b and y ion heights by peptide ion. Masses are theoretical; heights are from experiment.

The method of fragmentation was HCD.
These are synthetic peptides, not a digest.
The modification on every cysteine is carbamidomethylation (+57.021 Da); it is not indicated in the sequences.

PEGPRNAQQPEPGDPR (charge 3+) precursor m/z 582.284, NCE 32
175.1190   4 "y(1)", 227.1026   14 "b(2)"
271.1401   2 "y(5)^2", 272.1717   100 "y(2)"
284.1241   1 "b(3)", 361.6826   1 "b(7)^2"
384.1878   3 "y(7)^2", 425.7119   9 "b(8)^2"
489.7412   19 "b(9)^2", 537.2780   1 "b(5)"
538.2676   4 "b(10)^2", 541.2729   18 "y(5)"
602.7889   9 "b(11)^2", 651.3153   1 "b(12)^2"
651.3209   1 "b(6)", 670.3155   1 "y(6)"
722.3580   3 "b(7)", 731.3633   1 "y(13)^2"
737.3395   8 "b(14)^2", 759.8740   3 "y(14)^2"
767.3682   21 "y(7)", 824.3953   2 "y(15)^2"
850.4166   12 "b(8)", 895.4268   1 "y(8)"
978.4752   18 "b(9)", 1204.5706   4 "b(11)"

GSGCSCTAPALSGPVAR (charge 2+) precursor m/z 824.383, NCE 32
145.0608   1 "b(2)", 175.1190   5 "y(1)"
246.1561   2 "y(2)", 362.1129   3 "b(4)"
434.2560   2 "y(9)^2", 442.2773   3 "y(4)"
449.1449   2 "b(5)", 499.2987   8 "y(5)"
586.3307   13 "y(6)", 699.4148   7 "y(7)"
770.4519   4 "y(8)", 781.2604   1 "b(8)"
867.5047   100 "y(9)", 938.5418   27 "y(10)"
1039.5895   24 "y(11)", 1199.6201   15 "y(12)"
1286.6521   18 "y(13)"

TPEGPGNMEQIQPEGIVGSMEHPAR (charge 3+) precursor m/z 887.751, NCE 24
175.1190   5 "y(1)", 199.1077   5 "b(2)"
328.1503   7 "b(3)", 343.2088   18 "y(3)"
385.1718   5 "b(4)", 414.1951   4 "y(7)^2"
442.7058   9 "y(8)^2", 480.2677   13 "y(4)"
492.2400   14 "y(9)^2", 577.2928   12 "y(11)^2"
609.3104   6 "y(5)", 653.2889   3 "b(7)"
690.3405   100 "y(13)^2", 740.3508   6 "y(6)"
754.3698   11 "y(14)^2", 784.3294   8 "b(8)"
810.9117   3 "y(15)^2", 827.3829   9 "y(7)"
874.9410   4 "y(16)^2", 884.4043   54 "y(8)"
913.3720   10 "b(9)", 939.4623   4 "y(17)^2"
983.4727   34 "y(9)", 1004.9826   7 "y(18)^2"
1041.4305   46 "b(10)", 1096.5568   5 "y(10)"
1139.0411   12 "y(21)^2", 1153.5782   15 "y(11)"
1154.5146   27 "b(11)", 1160.0226   9 "b(22)^2"
1167.5519   9 "y(22)^2", 1208.5491   3 "b(23)^2"
1232.0732   6 "y(23)^2", 1282.5732   51 "b(12)"
1379.6736   69 "y(13)", 1507.7322   4 "y(14)"
1565.6901   3 "b(15)"

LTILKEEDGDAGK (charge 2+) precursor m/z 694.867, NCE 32
147.1128   67 "y(1)", 204.1343   49 "y(2)"
215.1390   75 "b(2)", 275.1714   76 "y(3)"
328.2231   38 "b(3)", 447.2198   36 "y(5)"
474.7171   33 "y(9)^2", 531.2591   32 "y(10)^2"
587.8011   34 "y(11)^2", 638.3250   37 "y(12)^2"
691.2893   32 "y(7)", 820.3319   100 "y(8)"
948.4269   98 "y(9)", 1061.5110   66 "y(10)"
1114.5626   14 "b(10)", 1174.5950   19 "y(11)"

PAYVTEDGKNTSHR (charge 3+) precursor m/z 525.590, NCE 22
169.0972   28 "b(2)", 332.1605   11 "b(3)"
400.2121   35 "y(7)^2", 431.2289   8 "b(4)"
522.2469   14 "y(9)^2", 572.7707   22 "y(10)^2"
614.3005   16 "y(5)", 622.3049   37 "y(11)^2"
661.3192   7 "b(6)", 700.8257   12 "b(13)^2"
703.8366   100 "y(12)^2", 739.3552   33 "y(13)^2"
776.3461   9 "b(7)"

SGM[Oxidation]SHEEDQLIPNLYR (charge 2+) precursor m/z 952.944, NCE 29
175.1190   17 "y(1)", 338.1823   3 "y(2)"
516.1871   4 "b(5)", 565.3093   2 "y(4)"
645.2297   4 "b(6)", 662.3621   100 "y(5)"
763.8835   9 "y(12)^2", 775.4461   14 "y(6)"
807.3995   4 "y(13)^2", 888.5302   10 "y(7)"
889.2993   8 "b(8)", 909.4280   4 "y(15)^2"
1016.5887   12 "y(8)", 1017.3578   4 "b(9)"
1130.4419   13 "b(10)", 1131.6157   7 "y(9)"
1243.5260   20 "b(11)", 1260.6583   16 "y(10)"
1389.7009   13 "y(11)"

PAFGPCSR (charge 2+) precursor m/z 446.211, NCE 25
169.0972   66 "b(2)", 175.1190   4 "y(1)"
260.1208   4 "y(4)^2", 262.1510   2 "y(2)"
316.1656   12 "b(3)", 362.1658   14 "y(6)^2"
373.1870   8 "b(4)", 519.2344   22 "y(4)"
576.2559   53 "y(5)", 723.3243   100 "y(6)"
794.3614   51 "y(7)"

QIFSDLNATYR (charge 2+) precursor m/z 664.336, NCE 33
175.1190   12 "y(1)", 242.1499   17 "b(2)"
338.1823   7 "y(2)", 389.2183   3 "b(3)"
439.2299   12 "y(3)", 510.2671   18 "y(4)"
543.7643   1 "y(9)^2", 624.3100   33 "y(5)"
737.3940   44 "y(6)", 852.4210   33 "y(7)"
939.4531   63 "y(8)", 1086.5215   100 "y(9)"
1199.6055   4 "y(10)"

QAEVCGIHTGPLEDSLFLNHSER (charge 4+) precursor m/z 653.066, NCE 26
175.1190   4 "y(1)", 200.1030   4 "b(2)"
264.6299   2 "y(4)^2", 321.6513   2 "y(5)^2"
329.1456   2 "b(3)", 378.1934   5 "y(6)^2"
391.1936   5 "y(3)", 428.2140   1 "b(4)"
451.7276   11 "y(7)^2", 508.2696   4 "y(8)^2"
519.5950   3 "y(13)^3", 528.2525   10 "y(4)"
551.7856   8 "y(9)^2", 609.2991   6 "y(10)^2"
617.9710   16 "y(16)^3", 632.3112   1 "b(12)^2"
642.2954   16 "y(5)", 655.6656   2 "y(17)^3"
673.8204   8 "y(11)^2", 674.6729   34 "y(18)^3"
728.0164   100 "y(19)^3", 755.3795   19 "y(6)"
761.0392   29 "y(20)^3", 778.8888   8 "y(13)^2"
804.0534   26 "y(21)^3", 807.3995   14 "y(14)^2"
827.7324   9 "y(22)^3", 857.9234   15 "y(15)^2"
902.4479   13 "y(7)", 926.4528   9 "y(16)^2"
1011.5056   2 "y(18)^2", 1015.5320   2 "y(8)"
1091.5209   2 "y(19)^2"

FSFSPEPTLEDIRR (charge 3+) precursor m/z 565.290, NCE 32
175.1190   12 "y(1)", 222.6557   4 "y(3)^2"
235.1077   26 "b(2)", 444.3041   11 "y(3)"
451.7563   1 "y(7)^2", 469.2082   1 "b(4)"
500.2827   68 "y(8)^2", 559.3311   2 "y(4)"
564.8040   14 "y(9)^2", 613.3304   100 "y(10)^2"
656.8464   71 "y(11)^2", 688.3737   1 "y(5)"
730.3806   72 "y(12)^2", 773.8966   50 "y(13)^2"
902.5054   2 "y(7)", 999.5582   9 "y(8)"
1225.6536   1 "y(10)"

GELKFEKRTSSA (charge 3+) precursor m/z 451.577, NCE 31
177.0870   30 "y(2)", 187.0713   61 "b(2)"
463.2405   40 "y(8)^2", 521.2678   17 "y(5)"
527.2880   90 "y(9)^2", 583.8300   79 "y(10)^2"
632.3383   26 "b(11)^2", 649.3628   39 "y(6)"
778.4053   35 "y(7)", 925.4738   100 "y(8)"

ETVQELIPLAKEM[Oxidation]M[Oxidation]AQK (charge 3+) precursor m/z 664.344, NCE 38
147.1128   27 "y(1)", 231.0975   37 "b(2)"
275.1714   11 "y(2)", 346.2085   12 "y(3)"
449.2121   6 "y(7)^2", 458.2245   7 "b(4)"
484.7306   20 "y(8)^2", 493.2439   8 "y(4)"
541.2726   9 "y(9)^2", 587.2672   6 "b(5)"
589.7990   100 "y(10)^2", 640.2793   10 "y(5)"
646.3411   12 "y(11)^2", 700.3512   3 "b(6)"
767.4044   4 "y(13)^2", 769.3219   11 "y(6)"
897.4169   20 "y(7)", 968.4540   48 "y(8)"
1081.5381   10 "y(9)", 1178.5908   64 "y(10)"

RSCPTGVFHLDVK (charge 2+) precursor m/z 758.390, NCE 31
147.1128   10 "y(1)", 244.1404   1 "b(2)"
246.1812   20 "y(2)", 361.2082   12 "y(3)"
379.6843   1 "b(7)^2", 404.1711   3 "b(3)"
453.2185   1 "b(8)^2", 474.2922   9 "y(4)"
521.7480   25 "b(9)^2", 578.2900   9 "b(10)^2"
602.2715   2 "b(5)", 611.3511   5 "y(5)"
635.8035   100 "b(11)^2", 659.2930   3 "b(6)"
680.3399   1 "y(12)^2", 685.3377   18 "b(12)^2"
905.4298   24 "b(8)", 914.5094   1 "y(8)"
1042.4888   9 "b(9)", 1112.6099   1 "y(10)"
1155.5728   5 "b(10)", 1270.5997   9 "b(11)"
1369.6681   1 "b(12)"

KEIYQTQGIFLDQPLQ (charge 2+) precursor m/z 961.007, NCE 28
147.0764   43 "y(1)", 258.1448   3 "b(2)"
260.1605   17 "y(2)", 357.2133   100 "y(3)"
371.2289   6 "b(3)", 485.2718   8 "y(4)"
531.2849   2 "b(9)^2", 534.2922   6 "b(4)"
600.2988   3 "y(5)", 604.8192   5 "b(10)^2"
662.3508   8 "b(5)", 713.3828   6 "y(6)"
718.8746   4 "b(12)^2", 763.3985   6 "b(6)"
782.9039   9 "b(13)^2", 831.4303   10 "b(14)^2"
860.4512   9 "y(7)", 891.4570   7 "b(7)"
948.4785   5 "b(8)", 1061.5626   23 "b(9)"
1208.6310   14 "b(10)", 1321.7151   8 "b(11)"
1436.7421   5 "b(12)", 1564.8005   9 "b(13)"